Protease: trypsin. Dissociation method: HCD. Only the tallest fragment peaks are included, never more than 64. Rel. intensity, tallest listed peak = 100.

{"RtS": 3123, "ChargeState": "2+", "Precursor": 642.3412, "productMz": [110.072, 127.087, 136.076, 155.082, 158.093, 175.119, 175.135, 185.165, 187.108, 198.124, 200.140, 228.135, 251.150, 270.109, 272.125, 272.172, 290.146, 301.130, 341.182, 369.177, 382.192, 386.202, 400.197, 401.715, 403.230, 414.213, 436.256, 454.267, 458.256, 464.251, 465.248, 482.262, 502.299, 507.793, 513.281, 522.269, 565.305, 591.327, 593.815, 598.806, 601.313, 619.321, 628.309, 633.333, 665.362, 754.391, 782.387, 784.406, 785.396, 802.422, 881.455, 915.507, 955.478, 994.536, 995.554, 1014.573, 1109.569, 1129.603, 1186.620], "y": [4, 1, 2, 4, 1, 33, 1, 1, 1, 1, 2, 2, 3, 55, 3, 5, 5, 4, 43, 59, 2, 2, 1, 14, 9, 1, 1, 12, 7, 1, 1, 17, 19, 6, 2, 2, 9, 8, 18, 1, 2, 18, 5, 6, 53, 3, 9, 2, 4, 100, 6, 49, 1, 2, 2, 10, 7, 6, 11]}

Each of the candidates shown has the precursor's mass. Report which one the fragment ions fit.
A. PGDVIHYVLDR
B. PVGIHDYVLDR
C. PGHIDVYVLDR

Answer: A

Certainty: 0.99
Peaks accounted for:
175.119	y1
290.146	y2
403.230	y3
502.299	y4
665.362	y5
802.422	y6
401.715	y6(2+)
915.507	y7
458.256	y7(2+)
1014.573	y8
507.793	y8(2+)
1129.603	y9
565.305	y9(2+)
1186.620	y10
593.815	y10(2+)
155.082	b2
270.109	b3
369.177	b4
482.262	b5
619.321	b6
782.387	b7
881.455	b8
994.536	b9
1109.569	b10
158.093	y1-17
386.202	y3-17
784.406	y6-18
785.396	y6-17
464.251	b5-18
601.313	b6-18
127.087	a2
341.182	a4
454.267	a5
591.327	a6
754.391	a7
633.333	precursor-18(2+)
251.150	int. IH
272.125	int. GDV
301.130	int. HY
400.197	int. HYV
414.213	int. IHY
465.248	int. DVIH
513.281	int. VIHY
110.072	immonium H
136.076	immonium Y